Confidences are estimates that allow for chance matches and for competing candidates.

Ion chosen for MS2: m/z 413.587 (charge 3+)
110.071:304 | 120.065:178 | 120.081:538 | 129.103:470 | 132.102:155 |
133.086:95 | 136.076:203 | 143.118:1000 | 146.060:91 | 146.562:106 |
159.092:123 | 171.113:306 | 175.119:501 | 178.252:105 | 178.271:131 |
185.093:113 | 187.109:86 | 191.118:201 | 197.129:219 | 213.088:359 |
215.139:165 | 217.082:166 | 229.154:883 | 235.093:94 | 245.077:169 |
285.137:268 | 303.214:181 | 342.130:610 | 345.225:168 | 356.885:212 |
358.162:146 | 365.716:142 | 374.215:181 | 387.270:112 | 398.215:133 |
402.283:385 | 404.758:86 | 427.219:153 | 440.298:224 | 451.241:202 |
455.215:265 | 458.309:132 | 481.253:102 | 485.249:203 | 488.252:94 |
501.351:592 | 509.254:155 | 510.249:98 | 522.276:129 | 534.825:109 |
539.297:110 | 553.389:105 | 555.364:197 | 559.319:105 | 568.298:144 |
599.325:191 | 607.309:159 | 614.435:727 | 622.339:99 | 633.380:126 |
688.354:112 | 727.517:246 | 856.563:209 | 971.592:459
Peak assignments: 175.119: y1; 303.214: y2; 402.283: y3; 501.351: y4; 614.435: y5; 727.517: y6; 856.563: y7; 971.592: y8; 534.825: y9^2+; 356.885: y9^3+; 171.113: b2; 607.309: b6-18; 143.118: a2; 342.130: internal PDE; 358.162: internal DEI; 455.215: internal PDEI; 568.298: internal PDEIL
Best candidate: AVPDEILVVKR
Confidence: firm, 99%
Monoisotopic mass: 1237.7394 Da; Backbone bonds with an ion: 9 of 10; Source protein: Acetyl-coenzyme A synthetase 2-like, mitochondrial (ACSS1, Q9NUB1); Protein positions: 624-634; Neutral mass: 1237.739 Da; Residues whose order the peaks leave open: A1-V2

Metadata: This one is from Homo sapiens. These are peptides measured without any protease digest. Fragmentation was carried out by HCD.